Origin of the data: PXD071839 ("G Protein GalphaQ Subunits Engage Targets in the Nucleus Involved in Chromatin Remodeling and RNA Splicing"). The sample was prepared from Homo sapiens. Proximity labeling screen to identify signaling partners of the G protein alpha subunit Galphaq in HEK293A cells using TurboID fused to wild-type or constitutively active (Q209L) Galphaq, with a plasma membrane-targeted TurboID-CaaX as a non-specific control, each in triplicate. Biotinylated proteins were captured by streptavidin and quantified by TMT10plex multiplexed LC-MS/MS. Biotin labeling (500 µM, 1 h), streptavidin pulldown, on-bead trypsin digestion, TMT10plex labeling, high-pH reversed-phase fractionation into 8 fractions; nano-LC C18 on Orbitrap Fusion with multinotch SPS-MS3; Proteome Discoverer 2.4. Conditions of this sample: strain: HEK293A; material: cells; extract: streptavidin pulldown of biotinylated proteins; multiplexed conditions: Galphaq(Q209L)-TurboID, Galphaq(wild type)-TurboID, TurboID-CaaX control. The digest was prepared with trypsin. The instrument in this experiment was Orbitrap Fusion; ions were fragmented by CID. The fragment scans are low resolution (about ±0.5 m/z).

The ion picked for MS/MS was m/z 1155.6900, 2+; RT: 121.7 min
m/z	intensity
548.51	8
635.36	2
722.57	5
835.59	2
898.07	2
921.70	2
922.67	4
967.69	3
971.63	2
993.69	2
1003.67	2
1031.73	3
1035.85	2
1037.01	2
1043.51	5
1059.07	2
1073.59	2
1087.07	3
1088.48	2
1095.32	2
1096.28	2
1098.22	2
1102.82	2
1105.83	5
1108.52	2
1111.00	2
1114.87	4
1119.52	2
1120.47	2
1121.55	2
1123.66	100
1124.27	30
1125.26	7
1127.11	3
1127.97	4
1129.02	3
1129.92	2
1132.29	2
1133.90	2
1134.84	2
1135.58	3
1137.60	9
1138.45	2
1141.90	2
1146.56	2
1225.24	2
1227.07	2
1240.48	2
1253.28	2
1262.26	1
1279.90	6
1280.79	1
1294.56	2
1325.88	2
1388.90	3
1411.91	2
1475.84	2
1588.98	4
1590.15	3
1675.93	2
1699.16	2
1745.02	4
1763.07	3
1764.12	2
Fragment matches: y2 +PK(+304.21) = 548.51, y3 +S = 635.36, y4 +S = 722.57, y5 +I = 835.59, y6 +S = 922.67, y7 +L = 1035.85, y9 +PF = 1279.90, b3 +(+304.21)-FK(+304.21)M(+15.99) = 1031.73, b6 +PFL = 1388.90, b8 +SI = 1588.98, b10 +SS = 1763.07, b10-H2O = 1745.02, y7 isotope = 1037.01, y9 isotope = 1280.79, b8 isotope = 1590.15, b10 isotope = 1764.12
Potential peptides:
1) (+304.21)-FK(+304.21)M(+15.99)PFLSISSPK(+304.21): 0.99
Mods: a TMTpro tag on the N-terminus, a TMTpro tag on K2, oxidation on M3 and a TMTpro tag on K12
Molecular formula: C90[13C]21H179N17[15N]6O26S
Mass error: +0.7 ppm
Explained intensity: 18%
Taxon: Homo sapiens
Measured neutral mass: 2309.365 Da
Order not fixed by the main ion series: F1-M3, P4-F5, P11-K12